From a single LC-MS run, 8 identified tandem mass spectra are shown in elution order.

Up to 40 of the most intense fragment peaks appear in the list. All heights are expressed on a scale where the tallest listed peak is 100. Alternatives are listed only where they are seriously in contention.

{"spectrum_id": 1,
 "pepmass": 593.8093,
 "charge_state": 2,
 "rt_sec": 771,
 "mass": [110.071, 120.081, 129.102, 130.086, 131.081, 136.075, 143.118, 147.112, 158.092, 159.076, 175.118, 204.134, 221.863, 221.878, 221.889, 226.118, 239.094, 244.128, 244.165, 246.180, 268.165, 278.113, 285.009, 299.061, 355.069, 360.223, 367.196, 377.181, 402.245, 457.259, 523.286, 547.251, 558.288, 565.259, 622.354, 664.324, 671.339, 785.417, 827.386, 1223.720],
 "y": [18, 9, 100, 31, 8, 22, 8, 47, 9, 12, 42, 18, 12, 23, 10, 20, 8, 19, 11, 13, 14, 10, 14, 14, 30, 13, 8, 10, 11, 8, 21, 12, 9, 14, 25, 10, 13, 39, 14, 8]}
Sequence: ASDKYVYNVK 0.99
Mods: none; Calculated monoisotopic mass: 1185.6030 Da; Order not shown by the fragments: none
Annotation:
m/z 147.11: y1
m/z 246.18: y2
m/z 360.22: y3
m/z 523.29: y4
m/z 622.35: y5
m/z 785.42: y6
m/z 457.26: y7 2+
m/z 558.29: y9 2+
m/z 159.08: b2
m/z 565.26: b5
m/z 664.32: b6
m/z 827.39: b7
m/z 129.10: y1-H2O
m/z 130.09: y1-NH3
m/z 547.25: b5-H2O
m/z 131.08: a2
m/z 244.13: DK internal
m/z 278.11: YN internal
m/z 377.18: VYN internal
m/z 136.08: imm(Y)

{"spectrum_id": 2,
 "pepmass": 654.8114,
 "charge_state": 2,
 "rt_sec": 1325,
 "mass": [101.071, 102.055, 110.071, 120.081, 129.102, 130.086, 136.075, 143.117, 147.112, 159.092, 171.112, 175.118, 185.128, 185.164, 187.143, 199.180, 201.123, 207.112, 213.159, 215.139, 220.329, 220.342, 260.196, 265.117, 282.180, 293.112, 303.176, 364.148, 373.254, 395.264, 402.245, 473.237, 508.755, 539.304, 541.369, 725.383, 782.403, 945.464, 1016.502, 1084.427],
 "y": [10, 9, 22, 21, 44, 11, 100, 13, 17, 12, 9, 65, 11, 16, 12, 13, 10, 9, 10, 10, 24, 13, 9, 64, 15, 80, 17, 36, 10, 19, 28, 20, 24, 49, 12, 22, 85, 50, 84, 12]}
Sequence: YEAYGWHVQR 0.99
Mods: none; Calculated monoisotopic mass: 1307.6047 Da; Order not shown by the fragments: Y1-E2
Annotation:
m/z 175.12: y1
m/z 303.18: y2
m/z 402.25: y3
m/z 539.30: y4
m/z 725.38: y5
m/z 782.40: y6
m/z 945.46: y7
m/z 473.24: y7 2+
m/z 1016.50: y8
m/z 508.76: y8 2+
m/z 293.11: b2
m/z 364.15: b3
m/z 265.12: a2
m/z 101.07: imm(Q)
m/z 102.06: imm(E)
m/z 110.07: imm(H)
m/z 136.08: imm(Y)
m/z 159.09: imm(W)

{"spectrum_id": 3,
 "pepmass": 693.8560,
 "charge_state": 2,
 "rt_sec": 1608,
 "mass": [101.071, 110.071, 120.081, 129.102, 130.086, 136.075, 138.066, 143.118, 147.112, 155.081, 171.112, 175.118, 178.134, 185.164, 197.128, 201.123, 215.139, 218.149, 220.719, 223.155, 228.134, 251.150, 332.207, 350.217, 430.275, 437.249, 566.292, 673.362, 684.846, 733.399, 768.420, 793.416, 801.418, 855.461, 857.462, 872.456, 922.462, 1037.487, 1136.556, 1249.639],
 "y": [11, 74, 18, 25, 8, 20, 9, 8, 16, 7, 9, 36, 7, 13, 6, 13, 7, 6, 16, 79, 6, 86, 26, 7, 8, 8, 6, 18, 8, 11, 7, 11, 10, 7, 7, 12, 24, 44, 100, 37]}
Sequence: HLVDEVQEVYR 0.99
Mods: none; Calculated monoisotopic mass: 1385.6939 Da; Order not shown by the fragments: V6-Q7, V9-Y10
Annotation:
m/z 175.12: y1
m/z 437.25: y3
m/z 566.29: y4
m/z 793.42: y6
m/z 922.46: y7
m/z 1037.49: y8
m/z 1136.56: y9
m/z 1249.64: y10
m/z 251.15: b2
m/z 350.22: b3
m/z 332.21: b3-H2O
m/z 223.16: a2
m/z 684.85: prec-H2O 2+
m/z 228.13: VQ internal
m/z 101.07: imm(Q)
m/z 110.07: imm(H)
m/z 136.08: imm(Y)

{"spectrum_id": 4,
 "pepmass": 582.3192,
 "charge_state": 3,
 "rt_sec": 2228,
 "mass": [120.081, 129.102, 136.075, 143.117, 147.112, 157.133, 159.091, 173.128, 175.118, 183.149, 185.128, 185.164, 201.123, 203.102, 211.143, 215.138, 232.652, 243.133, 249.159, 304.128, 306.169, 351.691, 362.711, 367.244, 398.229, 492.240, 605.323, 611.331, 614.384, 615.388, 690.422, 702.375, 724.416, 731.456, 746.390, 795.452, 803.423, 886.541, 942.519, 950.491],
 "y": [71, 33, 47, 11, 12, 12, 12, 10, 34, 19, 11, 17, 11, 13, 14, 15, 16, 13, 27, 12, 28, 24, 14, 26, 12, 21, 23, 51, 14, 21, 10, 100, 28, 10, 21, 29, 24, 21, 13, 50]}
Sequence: RPIPM(ox)LAFTPLESTR 0.99
Mods: oxidation on M5; Calculated monoisotopic mass: 1743.9342 Da; Order not shown by the fragments: R1-P2, E12-T14
Annotation:
m/z 175.12: y1
m/z 492.24: y4
m/z 605.32: y5
m/z 702.38: y6
m/z 351.69: y6 2+
m/z 803.42: y7
m/z 950.49: y8
m/z 746.39: y13 2+
m/z 367.24: b3
m/z 232.65: b4 2+
m/z 611.33: b5
m/z 306.17: b5 2+
m/z 724.42: b6
m/z 362.71: b6 2+
m/z 795.45: b7
m/z 398.23: b7 2+
m/z 942.52: b8
m/z 731.46: b7-CH4SO
m/z 157.13: LA-CO internal
m/z 183.15: PI-CO internal
m/z 185.13: LA internal
m/z 211.14: PI internal
m/z 215.14: LE-CO internal
m/z 243.13: LE internal
m/z 120.08: imm(F)

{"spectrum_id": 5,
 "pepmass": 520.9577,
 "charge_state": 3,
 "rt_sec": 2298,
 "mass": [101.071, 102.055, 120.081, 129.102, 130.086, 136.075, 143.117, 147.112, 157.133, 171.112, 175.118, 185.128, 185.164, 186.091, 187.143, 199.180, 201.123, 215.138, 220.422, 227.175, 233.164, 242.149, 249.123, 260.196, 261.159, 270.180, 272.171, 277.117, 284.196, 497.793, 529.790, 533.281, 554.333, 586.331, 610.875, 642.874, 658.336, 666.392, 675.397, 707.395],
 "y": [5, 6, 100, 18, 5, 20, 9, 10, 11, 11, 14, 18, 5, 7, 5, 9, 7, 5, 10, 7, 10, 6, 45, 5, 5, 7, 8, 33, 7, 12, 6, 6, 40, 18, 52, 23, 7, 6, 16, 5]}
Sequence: FEILQM(ox)ELLRPR 0.99
Mods: oxidation on M6; Calculated monoisotopic mass: 1559.8494 Da; Order not shown by the fragments: Q5-R10
Annotation:
m/z 175.12: y1
m/z 272.17: y2
m/z 529.79: y8 2+
m/z 586.33: y9 2+
m/z 642.87: y10 2+
m/z 707.40: y11 2+
m/z 277.12: b2
m/z 497.79: y8-CH4SO 2+
m/z 554.33: y9-CH4SO 2+
m/z 610.88: y10-CH4SO 2+
m/z 675.40: y11-CH4SO 2+
m/z 249.12: a2
m/z 199.18: IL-CO internal
m/z 227.18: IL internal
m/z 242.15: LQ internal
m/z 101.07: imm(Q)
m/z 102.06: imm(E)
m/z 120.08: imm(F)

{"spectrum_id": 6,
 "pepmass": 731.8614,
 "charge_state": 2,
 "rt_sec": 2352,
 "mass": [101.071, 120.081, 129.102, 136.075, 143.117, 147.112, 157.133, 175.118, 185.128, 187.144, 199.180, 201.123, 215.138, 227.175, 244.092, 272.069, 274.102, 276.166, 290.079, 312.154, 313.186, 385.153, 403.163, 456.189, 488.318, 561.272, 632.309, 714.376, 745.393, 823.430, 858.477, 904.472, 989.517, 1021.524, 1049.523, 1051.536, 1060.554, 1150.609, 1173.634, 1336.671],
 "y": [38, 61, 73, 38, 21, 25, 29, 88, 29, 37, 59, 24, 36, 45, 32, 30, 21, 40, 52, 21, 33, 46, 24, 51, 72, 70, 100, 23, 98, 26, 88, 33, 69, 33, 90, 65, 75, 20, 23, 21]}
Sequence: EC(cam)IAMLLAGGQGSR 0.99
Mods: carbamidomethylation on C2; Calculated monoisotopic mass: 1461.7068 Da; Order not shown by the fragments: E1-C2, G9-S13
Annotation:
m/z 175.12: y1
m/z 561.27: y6
m/z 632.31: y7
m/z 745.39: y8
m/z 858.48: y9
m/z 989.52: y10
m/z 1060.55: y11
m/z 1173.63: y12
m/z 290.08: b2
m/z 403.16: b3
m/z 272.07: b2-H2O
m/z 385.15: b3-H2O
m/z 456.19: b4-H2O
m/z 157.13: IA-CO internal
m/z 185.13: IA internal
m/z 199.18: LL-CO internal
m/z 227.18: LL internal
m/z 101.07: imm(Q)

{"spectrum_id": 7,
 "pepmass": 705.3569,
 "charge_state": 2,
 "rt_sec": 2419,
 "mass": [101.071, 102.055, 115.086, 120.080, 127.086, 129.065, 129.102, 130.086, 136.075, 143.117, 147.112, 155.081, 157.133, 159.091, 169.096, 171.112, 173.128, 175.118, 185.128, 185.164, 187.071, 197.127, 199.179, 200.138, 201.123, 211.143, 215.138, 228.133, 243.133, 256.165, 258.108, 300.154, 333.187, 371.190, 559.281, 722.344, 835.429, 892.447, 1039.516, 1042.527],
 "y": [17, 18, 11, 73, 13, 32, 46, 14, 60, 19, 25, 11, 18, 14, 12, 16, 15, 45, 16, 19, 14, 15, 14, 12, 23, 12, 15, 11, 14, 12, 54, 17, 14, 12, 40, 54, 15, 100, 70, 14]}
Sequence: AGELFGIYPEGTR 0.99
Mods: none; Calculated monoisotopic mass: 1408.6987 Da; Order not shown by the fragments: A1-G2, P9-E10, G11-T12
Annotation:
m/z 175.12: y1
m/z 333.19: y3
m/z 559.28: y5
m/z 722.34: y6
m/z 835.43: y7
m/z 892.45: y8
m/z 1039.52: y9
m/z 129.07: b2
m/z 258.11: b3
m/z 371.19: b4
m/z 101.07: a2
m/z 143.12: GI-CO internal
m/z 171.11: GI internal
m/z 187.07: GE internal
m/z 215.14: EL-CO internal
m/z 243.13: EL internal
m/z 300.15: GEL internal
m/z 102.06: imm(E)
m/z 120.08: imm(F)
m/z 136.08: imm(Y)

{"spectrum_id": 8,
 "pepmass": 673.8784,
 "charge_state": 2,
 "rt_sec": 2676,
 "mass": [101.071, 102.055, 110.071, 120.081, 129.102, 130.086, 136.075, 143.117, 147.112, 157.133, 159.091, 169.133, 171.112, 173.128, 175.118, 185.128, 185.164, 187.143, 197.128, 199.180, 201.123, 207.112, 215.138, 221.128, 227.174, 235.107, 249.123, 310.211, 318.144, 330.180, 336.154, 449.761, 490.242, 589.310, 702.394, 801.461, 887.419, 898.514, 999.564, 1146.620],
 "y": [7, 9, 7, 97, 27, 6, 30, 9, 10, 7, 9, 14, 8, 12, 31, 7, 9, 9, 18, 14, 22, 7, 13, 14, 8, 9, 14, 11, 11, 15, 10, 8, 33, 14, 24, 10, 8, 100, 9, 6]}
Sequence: LSFTPVLVPMSR 0.99
Mods: none; Calculated monoisotopic mass: 1345.7428 Da; Order not shown by the fragments: L1-S2, P9-S11
Annotation:
m/z 175.12: y1
m/z 490.24: y4
m/z 589.31: y5
m/z 702.39: y6
m/z 801.46: y7
m/z 898.51: y8
m/z 449.76: y8 2+
m/z 999.56: y9
m/z 1146.62: y10
m/z 201.12: b2
m/z 330.18: b3-H2O
m/z 173.13: a2
m/z 169.13: PV-CO internal
m/z 197.13: PV internal
m/z 207.11: SF-CO internal
m/z 221.13: FT-CO internal
m/z 235.11: SF internal
m/z 249.12: FT internal
m/z 310.21: PVL internal
m/z 318.14: SFT-H2O internal
m/z 336.15: SFT internal
m/z 120.08: imm(F)

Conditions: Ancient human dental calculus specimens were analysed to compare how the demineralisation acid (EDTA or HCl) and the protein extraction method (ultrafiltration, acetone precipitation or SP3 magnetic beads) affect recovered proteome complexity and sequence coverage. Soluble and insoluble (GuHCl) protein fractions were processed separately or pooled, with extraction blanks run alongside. Calculus prewashed and demineralised in EDTA or HCl; pellet extracted with GuHCl; soluble/insoluble fractions processed by 3 kDa ultrafiltration, acetone precipitation or SP3 beads; reduced, alkylated, trypsin digested, C18 zip-tip desalted; LC-MS/MS on Orbitrap Elite or Q Exactive. Experimental condition: organism: Homo sapiens; material: ancient dental calculus; protein fraction: insoluble (GuHCl). Digest: trypsin.